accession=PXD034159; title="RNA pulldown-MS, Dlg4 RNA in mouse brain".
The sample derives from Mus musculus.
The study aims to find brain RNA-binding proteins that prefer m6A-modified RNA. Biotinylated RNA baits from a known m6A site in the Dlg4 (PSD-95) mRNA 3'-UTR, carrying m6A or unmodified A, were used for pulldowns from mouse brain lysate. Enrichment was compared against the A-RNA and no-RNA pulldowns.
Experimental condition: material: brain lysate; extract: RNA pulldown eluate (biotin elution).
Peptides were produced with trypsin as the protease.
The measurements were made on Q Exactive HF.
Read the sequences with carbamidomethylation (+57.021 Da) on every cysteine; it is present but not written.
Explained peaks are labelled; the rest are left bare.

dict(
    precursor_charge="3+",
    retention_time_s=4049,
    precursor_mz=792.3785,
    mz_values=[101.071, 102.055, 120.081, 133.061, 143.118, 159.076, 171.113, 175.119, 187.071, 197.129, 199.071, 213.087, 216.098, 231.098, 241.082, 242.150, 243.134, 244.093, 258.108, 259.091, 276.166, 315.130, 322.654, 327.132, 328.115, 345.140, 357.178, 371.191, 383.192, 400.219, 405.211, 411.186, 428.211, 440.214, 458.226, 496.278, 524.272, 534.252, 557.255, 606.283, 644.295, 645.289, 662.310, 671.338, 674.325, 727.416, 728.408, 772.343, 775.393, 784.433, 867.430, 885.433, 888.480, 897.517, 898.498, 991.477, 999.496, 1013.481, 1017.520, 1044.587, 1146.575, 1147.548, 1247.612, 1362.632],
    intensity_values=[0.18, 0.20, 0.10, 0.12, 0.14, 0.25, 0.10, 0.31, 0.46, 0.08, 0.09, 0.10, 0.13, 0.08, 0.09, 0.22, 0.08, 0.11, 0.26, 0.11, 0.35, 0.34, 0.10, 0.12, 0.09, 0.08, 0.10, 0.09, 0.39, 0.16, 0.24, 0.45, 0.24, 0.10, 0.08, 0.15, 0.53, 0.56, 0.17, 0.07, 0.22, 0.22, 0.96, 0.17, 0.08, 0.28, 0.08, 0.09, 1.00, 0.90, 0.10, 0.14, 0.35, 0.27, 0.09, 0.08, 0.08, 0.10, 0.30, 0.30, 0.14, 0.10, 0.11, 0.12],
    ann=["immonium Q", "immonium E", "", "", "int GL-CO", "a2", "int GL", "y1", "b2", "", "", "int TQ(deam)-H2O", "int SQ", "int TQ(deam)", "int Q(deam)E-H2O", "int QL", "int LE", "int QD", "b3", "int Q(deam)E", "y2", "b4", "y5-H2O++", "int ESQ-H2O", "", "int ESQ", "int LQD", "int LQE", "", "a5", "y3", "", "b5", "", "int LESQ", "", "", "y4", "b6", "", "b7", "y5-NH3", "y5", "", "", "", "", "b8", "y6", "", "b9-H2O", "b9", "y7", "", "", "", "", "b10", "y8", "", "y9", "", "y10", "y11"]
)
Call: DAAGLESQLQDTQ(deam)ELLQEETR
Match confidence: 0.99
Modified residues: deamidation on Q13; Error: +0.0 ppm; Matched intensity: 67%; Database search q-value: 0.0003; Protein match: Myosin-10 (Myh10, Q61879); Location: 1309-1329; Observed mass: 2374.114 Da